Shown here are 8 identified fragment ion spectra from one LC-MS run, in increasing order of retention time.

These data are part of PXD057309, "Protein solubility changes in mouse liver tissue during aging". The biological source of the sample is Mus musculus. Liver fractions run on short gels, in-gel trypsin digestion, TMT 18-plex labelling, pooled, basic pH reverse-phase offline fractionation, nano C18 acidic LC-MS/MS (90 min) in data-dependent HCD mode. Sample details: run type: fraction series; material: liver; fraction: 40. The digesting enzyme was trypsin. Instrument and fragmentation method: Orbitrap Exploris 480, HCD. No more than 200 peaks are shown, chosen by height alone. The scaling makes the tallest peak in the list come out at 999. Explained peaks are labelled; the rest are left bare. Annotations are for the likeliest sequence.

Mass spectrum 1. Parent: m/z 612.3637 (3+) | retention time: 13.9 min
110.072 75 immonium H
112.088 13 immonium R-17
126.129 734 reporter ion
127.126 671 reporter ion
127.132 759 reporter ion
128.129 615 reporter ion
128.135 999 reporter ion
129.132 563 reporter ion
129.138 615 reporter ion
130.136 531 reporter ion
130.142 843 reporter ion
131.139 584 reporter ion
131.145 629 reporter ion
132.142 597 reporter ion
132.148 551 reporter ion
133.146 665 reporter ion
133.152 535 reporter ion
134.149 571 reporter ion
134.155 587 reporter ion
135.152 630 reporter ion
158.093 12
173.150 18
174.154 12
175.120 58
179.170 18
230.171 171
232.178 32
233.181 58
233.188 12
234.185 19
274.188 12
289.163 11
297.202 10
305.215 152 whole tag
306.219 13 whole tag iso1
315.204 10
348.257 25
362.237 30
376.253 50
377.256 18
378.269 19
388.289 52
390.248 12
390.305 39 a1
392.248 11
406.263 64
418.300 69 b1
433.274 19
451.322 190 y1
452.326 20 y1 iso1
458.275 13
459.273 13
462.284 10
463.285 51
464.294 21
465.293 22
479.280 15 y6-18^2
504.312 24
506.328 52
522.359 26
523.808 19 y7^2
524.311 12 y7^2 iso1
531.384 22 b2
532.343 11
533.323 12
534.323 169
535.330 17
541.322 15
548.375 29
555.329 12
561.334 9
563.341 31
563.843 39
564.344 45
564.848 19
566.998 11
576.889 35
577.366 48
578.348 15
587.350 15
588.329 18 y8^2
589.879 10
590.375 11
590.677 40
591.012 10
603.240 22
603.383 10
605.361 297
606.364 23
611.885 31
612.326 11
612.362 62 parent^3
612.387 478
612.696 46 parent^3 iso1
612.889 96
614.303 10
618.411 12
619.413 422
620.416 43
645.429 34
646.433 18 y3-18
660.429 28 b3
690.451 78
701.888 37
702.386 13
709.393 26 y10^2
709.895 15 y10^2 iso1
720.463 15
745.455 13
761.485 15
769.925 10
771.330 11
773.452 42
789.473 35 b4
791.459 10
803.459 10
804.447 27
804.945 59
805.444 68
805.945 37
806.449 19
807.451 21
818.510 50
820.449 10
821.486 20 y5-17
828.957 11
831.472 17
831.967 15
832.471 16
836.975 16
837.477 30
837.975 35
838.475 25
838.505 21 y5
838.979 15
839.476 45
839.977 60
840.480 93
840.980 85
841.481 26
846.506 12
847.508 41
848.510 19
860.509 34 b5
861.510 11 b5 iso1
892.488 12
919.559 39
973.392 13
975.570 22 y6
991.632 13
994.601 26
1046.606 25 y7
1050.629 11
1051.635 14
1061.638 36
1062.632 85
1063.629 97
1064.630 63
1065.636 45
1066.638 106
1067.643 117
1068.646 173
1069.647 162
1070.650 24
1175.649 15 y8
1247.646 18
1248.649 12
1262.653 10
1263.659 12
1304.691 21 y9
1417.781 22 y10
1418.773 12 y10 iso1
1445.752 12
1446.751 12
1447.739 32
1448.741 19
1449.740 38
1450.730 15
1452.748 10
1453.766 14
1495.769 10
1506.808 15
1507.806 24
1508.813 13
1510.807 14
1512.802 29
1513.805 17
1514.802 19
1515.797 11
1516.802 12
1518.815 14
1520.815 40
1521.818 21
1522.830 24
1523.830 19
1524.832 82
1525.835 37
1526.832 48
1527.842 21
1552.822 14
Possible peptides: {"(tmtpro)-IIEEAHSSGRK(tmtpro)": "90%"}

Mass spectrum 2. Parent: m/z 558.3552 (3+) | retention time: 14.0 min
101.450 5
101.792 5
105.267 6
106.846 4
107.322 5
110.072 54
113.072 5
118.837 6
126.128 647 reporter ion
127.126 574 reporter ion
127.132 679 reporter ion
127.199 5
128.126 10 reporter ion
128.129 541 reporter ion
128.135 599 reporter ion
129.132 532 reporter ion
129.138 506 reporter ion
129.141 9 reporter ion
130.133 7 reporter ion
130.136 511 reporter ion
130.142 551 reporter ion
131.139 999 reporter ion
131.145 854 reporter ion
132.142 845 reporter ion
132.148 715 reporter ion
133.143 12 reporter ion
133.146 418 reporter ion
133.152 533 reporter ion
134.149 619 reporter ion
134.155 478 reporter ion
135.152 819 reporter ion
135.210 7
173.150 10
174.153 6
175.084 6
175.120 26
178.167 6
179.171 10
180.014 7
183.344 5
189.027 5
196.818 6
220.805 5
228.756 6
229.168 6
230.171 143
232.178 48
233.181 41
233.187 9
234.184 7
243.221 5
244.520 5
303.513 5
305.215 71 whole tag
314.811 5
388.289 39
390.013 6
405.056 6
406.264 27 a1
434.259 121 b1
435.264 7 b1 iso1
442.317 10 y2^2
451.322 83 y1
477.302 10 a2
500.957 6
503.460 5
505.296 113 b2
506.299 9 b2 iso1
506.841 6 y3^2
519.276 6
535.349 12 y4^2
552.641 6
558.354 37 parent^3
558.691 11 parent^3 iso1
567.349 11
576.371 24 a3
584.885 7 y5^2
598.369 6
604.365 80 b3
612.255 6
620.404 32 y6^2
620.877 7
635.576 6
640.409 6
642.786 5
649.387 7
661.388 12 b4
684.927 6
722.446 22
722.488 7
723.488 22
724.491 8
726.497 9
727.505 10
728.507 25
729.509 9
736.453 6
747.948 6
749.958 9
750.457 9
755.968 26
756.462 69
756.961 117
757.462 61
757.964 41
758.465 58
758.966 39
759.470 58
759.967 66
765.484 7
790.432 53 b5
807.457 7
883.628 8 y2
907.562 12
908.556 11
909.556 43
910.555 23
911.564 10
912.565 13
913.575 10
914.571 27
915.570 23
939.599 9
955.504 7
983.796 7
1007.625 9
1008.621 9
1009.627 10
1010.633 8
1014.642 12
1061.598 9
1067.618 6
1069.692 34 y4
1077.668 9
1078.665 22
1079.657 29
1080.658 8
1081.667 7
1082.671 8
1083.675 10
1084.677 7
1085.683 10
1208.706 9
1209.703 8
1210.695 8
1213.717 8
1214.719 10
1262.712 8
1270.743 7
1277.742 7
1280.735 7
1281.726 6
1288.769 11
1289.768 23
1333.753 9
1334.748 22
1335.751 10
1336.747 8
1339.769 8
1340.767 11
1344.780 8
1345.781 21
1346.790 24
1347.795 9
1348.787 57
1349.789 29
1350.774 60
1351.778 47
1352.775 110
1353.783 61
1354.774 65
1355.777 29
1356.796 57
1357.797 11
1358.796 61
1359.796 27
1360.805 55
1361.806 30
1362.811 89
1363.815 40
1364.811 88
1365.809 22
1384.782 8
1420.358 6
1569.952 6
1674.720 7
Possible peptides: {"(tmtpro)-EAVGEK(tmtpro)K(tmtpro)": "99%"}

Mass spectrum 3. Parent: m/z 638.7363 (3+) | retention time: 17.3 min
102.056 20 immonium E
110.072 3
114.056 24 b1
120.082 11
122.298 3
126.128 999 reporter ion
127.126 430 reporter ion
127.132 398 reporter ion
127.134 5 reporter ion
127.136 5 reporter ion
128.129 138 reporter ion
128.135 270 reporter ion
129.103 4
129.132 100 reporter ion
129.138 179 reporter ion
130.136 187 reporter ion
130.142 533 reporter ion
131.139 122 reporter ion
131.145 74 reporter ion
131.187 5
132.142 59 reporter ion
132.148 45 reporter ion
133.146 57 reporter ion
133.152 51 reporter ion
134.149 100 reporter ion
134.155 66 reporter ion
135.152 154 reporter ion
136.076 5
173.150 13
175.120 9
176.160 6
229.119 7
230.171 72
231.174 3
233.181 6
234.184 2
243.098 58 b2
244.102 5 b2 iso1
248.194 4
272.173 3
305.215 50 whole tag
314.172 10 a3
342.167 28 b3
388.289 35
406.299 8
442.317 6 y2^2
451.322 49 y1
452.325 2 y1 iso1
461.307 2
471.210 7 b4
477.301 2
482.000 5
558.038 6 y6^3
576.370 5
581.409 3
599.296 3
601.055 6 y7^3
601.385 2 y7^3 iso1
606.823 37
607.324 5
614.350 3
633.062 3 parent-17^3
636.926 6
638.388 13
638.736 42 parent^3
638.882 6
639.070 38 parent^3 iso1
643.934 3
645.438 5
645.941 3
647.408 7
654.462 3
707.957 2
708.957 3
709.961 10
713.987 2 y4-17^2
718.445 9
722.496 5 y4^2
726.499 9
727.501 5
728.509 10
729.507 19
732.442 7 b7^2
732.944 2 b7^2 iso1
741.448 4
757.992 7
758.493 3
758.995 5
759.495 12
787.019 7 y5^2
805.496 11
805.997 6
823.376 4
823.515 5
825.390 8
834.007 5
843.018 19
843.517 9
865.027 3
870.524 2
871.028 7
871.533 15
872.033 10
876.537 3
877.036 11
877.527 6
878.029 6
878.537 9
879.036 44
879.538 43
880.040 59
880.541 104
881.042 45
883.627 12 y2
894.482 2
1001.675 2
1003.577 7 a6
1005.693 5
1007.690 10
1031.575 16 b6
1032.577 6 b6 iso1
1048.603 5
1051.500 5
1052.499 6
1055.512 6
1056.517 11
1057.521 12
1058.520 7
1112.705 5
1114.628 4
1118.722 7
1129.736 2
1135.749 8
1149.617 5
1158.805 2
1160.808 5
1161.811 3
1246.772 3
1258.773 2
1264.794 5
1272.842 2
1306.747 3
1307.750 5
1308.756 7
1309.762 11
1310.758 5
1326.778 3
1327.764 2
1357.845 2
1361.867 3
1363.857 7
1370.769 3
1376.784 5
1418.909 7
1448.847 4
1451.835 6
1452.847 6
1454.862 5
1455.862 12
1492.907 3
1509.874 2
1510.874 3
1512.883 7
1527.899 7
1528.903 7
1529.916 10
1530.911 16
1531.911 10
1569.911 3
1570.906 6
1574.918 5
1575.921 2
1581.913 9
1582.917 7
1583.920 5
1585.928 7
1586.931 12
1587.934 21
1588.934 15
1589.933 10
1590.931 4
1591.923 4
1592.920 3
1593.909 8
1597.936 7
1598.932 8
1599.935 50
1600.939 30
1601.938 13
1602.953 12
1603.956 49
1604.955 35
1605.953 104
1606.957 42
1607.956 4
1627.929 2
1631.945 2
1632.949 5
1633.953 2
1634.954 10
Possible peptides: {"(ac)-AEVEQK(tmtpro)K(tmtpro)K(tmtpro)": "99%"}

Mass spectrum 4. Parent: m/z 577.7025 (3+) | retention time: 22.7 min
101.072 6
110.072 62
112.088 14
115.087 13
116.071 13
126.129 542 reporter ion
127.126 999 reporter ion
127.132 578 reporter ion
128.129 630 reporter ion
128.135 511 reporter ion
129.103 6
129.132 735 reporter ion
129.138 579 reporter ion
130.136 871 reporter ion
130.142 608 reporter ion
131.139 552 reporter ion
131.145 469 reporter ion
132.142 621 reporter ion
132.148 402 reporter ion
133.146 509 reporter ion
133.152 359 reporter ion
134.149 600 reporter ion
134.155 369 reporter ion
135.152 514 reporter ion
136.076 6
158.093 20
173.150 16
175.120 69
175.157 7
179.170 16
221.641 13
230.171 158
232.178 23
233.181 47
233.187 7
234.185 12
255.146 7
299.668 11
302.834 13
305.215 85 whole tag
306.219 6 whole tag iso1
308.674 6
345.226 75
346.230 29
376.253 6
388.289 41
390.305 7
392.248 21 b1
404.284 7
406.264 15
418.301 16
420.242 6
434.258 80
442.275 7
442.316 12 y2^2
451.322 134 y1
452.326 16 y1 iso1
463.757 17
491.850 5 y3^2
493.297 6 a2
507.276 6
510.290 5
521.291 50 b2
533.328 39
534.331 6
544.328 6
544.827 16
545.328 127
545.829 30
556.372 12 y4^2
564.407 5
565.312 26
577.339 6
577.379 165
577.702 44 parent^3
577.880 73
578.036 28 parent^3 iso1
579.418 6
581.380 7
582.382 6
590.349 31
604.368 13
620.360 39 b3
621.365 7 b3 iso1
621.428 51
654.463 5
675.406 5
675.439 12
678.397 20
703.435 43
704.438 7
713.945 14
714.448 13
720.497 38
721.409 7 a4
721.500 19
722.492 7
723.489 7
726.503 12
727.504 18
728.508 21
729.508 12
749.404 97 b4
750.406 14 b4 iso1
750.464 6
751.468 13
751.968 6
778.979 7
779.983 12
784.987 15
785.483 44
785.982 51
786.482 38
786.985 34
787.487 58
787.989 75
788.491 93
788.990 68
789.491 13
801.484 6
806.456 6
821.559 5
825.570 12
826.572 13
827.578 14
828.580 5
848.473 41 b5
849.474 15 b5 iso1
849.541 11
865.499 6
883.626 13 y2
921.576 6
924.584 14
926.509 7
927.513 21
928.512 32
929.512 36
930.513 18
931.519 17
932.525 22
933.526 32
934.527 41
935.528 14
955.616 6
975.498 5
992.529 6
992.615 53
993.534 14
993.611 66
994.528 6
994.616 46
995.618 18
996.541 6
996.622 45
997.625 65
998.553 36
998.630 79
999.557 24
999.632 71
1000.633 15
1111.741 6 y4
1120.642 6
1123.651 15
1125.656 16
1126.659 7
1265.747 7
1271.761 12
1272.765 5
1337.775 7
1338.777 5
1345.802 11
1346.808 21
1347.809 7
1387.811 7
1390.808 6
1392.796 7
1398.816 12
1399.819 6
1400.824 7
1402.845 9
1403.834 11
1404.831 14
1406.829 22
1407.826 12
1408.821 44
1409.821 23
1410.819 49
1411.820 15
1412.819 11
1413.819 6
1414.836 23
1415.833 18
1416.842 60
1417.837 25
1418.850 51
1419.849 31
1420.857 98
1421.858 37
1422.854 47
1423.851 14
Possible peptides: {"(tmtpro)-SEVEVK(tmtpro)K(tmtpro)": "90%"}

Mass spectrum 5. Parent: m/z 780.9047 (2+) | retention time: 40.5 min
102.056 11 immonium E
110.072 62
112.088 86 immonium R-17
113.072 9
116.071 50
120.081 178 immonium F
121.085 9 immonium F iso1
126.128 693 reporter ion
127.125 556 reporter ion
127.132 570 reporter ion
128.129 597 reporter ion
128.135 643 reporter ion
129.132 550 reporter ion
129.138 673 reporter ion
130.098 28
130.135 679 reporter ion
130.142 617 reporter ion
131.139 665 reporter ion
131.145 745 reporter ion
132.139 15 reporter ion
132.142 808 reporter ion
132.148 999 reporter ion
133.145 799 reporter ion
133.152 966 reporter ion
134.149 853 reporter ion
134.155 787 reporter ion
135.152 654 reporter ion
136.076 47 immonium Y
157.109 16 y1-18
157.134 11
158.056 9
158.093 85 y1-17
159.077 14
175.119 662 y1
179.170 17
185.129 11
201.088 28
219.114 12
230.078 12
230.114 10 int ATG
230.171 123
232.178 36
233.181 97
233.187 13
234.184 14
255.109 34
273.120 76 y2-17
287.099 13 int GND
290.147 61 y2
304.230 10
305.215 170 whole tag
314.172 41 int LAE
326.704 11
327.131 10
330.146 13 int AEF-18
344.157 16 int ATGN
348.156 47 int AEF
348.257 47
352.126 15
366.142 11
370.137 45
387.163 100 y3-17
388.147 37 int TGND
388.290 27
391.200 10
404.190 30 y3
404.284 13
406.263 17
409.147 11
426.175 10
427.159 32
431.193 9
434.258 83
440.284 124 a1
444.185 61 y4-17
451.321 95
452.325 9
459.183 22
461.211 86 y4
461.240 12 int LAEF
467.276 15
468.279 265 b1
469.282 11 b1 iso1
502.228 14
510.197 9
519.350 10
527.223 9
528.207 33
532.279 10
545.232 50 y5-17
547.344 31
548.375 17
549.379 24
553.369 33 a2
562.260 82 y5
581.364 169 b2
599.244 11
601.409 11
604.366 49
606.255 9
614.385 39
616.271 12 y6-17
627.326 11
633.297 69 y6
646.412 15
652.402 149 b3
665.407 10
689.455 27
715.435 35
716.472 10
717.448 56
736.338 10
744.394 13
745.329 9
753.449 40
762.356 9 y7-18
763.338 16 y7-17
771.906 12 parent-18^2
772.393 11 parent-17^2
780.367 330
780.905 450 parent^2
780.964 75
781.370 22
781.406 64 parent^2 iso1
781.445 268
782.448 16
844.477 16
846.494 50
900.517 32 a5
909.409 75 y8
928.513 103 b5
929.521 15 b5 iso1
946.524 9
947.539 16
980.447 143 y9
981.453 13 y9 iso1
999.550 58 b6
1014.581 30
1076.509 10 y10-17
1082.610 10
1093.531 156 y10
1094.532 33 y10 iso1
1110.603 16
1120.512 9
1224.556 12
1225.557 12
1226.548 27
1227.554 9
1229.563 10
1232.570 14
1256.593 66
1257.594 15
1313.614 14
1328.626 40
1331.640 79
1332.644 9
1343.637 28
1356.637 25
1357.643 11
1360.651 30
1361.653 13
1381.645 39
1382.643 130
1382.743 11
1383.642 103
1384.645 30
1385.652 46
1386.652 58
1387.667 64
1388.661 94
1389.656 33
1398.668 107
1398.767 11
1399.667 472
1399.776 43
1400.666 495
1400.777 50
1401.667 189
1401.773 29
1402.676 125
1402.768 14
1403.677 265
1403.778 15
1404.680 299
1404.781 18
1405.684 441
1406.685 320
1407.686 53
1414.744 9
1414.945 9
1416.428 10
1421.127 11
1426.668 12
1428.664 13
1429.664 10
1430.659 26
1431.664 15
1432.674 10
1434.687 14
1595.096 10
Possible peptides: {"(tmtpro)-YLAEFATGNDR": "99%"}
Likely interfering peptide: (tmtpro)-ELGLETYK(tmtpro), 2+, precursor 780.97. Ions: y1 451.321, b2 547.344, b3 604.366, y2 614.385, y3 715.435, b4 717.448, y4 844.477, b5 846.494, b6 947.539, y6 1014.581, b7 1110.603

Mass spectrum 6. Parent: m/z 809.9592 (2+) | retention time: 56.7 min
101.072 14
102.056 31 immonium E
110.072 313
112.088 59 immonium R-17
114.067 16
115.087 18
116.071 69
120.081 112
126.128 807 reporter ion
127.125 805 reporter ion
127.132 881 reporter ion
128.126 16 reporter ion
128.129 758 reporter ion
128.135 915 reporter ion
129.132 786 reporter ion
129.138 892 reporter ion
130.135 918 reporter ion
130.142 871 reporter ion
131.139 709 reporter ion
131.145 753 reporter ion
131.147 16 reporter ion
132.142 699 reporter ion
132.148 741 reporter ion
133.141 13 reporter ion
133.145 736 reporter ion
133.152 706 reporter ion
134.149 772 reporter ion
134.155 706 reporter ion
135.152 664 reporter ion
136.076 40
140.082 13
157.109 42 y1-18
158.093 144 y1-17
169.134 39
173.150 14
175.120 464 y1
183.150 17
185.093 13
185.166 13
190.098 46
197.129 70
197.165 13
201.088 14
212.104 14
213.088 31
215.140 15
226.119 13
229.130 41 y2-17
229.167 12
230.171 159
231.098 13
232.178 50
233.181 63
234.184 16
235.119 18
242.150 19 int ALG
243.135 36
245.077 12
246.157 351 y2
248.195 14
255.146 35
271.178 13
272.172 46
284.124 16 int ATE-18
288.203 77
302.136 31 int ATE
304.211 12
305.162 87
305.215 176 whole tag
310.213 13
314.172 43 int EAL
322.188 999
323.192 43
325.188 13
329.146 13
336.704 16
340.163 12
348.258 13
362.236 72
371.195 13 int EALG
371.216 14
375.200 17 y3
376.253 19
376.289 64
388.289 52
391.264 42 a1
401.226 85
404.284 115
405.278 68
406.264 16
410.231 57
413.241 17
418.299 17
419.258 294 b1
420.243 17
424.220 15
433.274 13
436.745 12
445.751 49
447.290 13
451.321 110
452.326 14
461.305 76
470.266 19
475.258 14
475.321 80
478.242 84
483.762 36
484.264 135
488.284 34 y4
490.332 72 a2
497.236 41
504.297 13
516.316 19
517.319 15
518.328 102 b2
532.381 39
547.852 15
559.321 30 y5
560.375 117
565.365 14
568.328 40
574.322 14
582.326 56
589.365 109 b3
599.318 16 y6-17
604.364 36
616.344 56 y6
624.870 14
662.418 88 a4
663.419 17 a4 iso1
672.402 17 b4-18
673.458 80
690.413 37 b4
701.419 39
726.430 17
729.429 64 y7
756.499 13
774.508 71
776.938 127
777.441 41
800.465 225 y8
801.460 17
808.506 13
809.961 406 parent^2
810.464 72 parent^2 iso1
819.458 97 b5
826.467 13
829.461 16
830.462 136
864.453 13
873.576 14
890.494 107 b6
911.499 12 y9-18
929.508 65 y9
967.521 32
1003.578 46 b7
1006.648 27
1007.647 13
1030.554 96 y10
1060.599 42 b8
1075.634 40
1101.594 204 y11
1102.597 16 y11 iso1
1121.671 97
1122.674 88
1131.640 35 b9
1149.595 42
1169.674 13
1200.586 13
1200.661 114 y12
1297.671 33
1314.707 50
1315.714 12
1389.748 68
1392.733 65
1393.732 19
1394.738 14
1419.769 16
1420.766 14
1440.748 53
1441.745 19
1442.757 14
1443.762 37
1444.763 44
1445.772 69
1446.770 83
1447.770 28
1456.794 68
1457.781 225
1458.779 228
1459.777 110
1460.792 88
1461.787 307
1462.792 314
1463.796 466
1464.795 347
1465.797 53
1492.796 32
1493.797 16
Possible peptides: {"(tmtpro)-NVATEALGALEAR": "99%"}

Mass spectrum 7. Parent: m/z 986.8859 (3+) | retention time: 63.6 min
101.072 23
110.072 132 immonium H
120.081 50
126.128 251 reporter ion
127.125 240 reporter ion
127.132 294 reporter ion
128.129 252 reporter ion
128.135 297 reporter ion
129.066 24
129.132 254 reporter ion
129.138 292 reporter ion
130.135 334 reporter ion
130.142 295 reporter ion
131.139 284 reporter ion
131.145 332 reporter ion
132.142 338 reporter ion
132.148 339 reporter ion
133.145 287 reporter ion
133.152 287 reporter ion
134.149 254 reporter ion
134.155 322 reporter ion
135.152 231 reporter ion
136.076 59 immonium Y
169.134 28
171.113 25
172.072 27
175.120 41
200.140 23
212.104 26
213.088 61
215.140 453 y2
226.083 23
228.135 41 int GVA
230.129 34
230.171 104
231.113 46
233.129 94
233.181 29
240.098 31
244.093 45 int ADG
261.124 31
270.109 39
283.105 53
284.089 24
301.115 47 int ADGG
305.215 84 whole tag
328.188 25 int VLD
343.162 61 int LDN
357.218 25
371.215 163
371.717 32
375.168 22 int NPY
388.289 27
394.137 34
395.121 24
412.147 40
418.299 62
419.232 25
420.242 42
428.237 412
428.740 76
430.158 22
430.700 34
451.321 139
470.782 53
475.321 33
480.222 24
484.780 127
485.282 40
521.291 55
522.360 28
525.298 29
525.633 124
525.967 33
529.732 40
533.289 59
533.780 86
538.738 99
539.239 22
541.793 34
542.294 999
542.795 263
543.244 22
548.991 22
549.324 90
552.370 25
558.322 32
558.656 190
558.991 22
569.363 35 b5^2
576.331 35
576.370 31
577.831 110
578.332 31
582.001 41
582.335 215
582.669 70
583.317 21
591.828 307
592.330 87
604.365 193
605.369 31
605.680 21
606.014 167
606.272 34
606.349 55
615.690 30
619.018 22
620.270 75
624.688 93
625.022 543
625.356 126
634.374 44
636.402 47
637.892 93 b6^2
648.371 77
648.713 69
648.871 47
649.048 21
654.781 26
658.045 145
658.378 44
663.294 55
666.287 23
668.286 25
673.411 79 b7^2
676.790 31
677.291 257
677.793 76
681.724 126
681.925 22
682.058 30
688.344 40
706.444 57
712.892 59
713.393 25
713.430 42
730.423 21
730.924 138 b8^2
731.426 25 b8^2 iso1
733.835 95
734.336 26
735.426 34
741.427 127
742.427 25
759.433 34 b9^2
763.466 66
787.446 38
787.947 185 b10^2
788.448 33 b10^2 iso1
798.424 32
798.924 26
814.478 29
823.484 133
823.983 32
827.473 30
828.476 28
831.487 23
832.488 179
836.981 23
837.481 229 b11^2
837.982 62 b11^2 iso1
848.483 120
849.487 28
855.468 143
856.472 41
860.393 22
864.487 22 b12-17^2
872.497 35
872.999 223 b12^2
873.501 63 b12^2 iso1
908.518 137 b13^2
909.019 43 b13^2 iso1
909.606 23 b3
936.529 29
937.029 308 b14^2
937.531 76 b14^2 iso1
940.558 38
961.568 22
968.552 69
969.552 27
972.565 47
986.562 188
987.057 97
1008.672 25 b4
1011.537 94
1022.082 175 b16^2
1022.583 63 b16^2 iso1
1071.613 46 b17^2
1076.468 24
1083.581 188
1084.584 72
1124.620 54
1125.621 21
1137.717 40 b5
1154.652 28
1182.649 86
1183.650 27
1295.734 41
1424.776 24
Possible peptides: {"(tmtpro)-TK(tmtpro)AVEHADGGVAAGVAVLDNPYPV": "99%"}

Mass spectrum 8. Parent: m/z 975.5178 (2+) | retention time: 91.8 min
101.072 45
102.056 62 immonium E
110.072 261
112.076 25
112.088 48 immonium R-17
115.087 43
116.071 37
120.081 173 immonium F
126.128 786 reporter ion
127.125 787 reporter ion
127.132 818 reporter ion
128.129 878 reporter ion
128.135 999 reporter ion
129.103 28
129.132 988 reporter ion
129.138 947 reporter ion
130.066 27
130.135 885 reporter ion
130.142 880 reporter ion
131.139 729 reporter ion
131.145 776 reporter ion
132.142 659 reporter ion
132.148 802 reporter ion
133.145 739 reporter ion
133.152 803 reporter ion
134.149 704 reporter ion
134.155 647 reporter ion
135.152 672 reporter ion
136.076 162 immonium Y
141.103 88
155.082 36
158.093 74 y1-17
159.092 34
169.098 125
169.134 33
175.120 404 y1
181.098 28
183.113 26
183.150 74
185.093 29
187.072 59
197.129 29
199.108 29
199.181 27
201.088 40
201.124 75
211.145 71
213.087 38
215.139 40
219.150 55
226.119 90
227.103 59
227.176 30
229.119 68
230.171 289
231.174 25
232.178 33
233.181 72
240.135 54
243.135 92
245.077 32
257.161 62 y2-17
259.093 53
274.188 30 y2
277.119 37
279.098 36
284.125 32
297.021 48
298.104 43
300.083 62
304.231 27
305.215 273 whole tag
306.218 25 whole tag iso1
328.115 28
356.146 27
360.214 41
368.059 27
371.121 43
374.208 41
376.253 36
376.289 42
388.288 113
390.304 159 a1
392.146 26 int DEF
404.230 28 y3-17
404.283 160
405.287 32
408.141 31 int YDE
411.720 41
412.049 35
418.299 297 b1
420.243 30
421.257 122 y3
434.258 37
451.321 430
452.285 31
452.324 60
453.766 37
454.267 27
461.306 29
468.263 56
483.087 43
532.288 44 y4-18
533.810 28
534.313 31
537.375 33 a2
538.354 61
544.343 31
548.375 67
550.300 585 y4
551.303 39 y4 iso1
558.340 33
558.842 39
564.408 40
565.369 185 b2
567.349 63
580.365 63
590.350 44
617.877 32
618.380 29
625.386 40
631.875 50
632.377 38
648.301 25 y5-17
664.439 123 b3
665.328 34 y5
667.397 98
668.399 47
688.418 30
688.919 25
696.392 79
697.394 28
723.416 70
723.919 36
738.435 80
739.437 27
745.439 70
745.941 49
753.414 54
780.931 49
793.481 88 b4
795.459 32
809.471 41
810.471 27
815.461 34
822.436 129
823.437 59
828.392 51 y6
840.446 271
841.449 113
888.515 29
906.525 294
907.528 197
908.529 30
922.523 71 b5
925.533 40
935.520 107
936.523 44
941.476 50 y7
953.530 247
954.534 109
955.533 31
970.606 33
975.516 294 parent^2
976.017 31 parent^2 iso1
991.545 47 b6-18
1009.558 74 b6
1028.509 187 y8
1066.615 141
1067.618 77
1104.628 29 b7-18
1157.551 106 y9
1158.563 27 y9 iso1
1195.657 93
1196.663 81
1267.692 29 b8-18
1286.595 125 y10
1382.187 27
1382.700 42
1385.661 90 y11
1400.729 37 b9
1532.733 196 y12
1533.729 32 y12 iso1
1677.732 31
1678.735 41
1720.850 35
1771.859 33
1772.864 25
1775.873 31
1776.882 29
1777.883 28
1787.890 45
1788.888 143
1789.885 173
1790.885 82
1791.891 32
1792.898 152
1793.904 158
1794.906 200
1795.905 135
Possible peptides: {"(tmtpro)-LFVEESIYDEFVR": "99%"}